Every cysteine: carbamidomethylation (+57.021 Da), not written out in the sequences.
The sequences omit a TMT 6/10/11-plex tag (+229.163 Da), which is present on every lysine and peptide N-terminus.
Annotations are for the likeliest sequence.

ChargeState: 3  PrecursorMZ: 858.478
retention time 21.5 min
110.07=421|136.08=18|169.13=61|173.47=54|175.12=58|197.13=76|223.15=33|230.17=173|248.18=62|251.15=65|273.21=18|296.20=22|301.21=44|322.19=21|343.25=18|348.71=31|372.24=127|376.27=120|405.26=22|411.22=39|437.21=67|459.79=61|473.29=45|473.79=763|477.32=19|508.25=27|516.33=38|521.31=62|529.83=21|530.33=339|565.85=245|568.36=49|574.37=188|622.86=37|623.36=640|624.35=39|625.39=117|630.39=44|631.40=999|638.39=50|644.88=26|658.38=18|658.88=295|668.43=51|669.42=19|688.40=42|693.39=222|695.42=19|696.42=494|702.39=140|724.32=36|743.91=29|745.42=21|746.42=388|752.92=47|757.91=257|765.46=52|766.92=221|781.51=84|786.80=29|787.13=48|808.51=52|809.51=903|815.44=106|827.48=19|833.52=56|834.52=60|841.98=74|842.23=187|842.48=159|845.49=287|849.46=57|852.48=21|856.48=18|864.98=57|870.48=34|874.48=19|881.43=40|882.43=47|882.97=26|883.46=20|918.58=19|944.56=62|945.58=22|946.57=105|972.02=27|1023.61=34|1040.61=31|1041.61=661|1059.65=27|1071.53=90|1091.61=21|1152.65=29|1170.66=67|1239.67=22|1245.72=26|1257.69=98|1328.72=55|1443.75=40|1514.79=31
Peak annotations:
376.27  y1 +K
477.32  y2 +T
574.37  y3 +P
631.40  y4 +G
746.42  y5 +D
845.49  y6 +V
944.56  y7 +V
1041.61  y8 +P
521.31  y8^2
1170.66  y9 +E
1257.69  y10 +S
1328.72  y11 +A
1443.75  y12 +D
1514.79  y13 +A
882.97  y15^2 +HL
301.21  b1 +A
372.24  b2 +A
568.36  b4 +PV
625.39  b5 +G
696.42  b6 +A
809.51  b7 +I
946.57  b8 +H
473.79  b8^2
1059.65  b9 +L
530.33  b9^2
565.85  b10^2 +A
1245.72  b11 +D
623.36  b11^2
658.88  b12^2 +A
702.39  b13^2 +S
766.92  b14^2 +E
815.44  b15^2 +P
864.98  b16^2 +V
972.02  b18^2 +VD
827.48  y6-H2O
1023.61  y8-H2O
1152.65  y9-H2O
1239.67  y10-H2O
693.39  b13-H2O^2
273.21  a1
668.43  a6
781.51  a7
852.48  precursor-H2O^3
169.13  internal PV-CO
197.13  internal PV
223.15  internal IH-CO
251.15  internal IH
296.20  internal PVV
322.19  internal AIH
411.22  internal PVVD
437.21  internal HLAD
110.07  Imm-H
230.17  whole tag
Rank 1: AAPVGAIHLADASEPVVDGPTK
Probability correct: 0.99
Cleavages seen: 20 of 21; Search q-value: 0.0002; Source protein: Meiotic expression up-regulated protein 6 PH domain-containing protein (CTHT_0073550, G0SHV9); Measured neutral mass: 2572.412 Da

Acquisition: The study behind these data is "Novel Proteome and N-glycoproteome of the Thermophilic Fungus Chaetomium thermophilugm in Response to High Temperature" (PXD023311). Species of origin: Thermochaetoides thermophila. Sample conditions: strain: CGMCC 3.17990; material: mycelium; medium: CCM medium; time: 3 days growth; temperature: 30, 50 and 55 °C mixed in one TMT set; fraction: 14. Enzymatic digestion was performed using trypsin. Instrument and fragmentation method: Q Exactive Plus, HCD.